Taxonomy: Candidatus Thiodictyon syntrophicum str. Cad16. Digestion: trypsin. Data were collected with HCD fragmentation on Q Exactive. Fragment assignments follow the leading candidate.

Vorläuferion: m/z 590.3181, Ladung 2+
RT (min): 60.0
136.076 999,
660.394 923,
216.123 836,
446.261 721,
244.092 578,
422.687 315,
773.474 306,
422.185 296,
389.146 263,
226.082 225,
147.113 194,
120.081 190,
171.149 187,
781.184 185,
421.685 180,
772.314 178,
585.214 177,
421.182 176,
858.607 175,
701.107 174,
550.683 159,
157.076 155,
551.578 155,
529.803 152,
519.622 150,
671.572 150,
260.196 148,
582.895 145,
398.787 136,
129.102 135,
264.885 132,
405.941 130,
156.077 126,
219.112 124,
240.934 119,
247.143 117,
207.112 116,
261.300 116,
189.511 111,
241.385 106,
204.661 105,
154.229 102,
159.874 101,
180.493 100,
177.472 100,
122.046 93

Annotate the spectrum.
y1 (147.113); y2 (260.196); y4 (446.261); y6 (660.394); y7 (773.474); b2 (244.092); y1-H2O (129.102); b2-H2O (226.082); b3-H2O (389.146); imm Y (136.076)

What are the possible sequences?
ENYLTIGEIK, 99%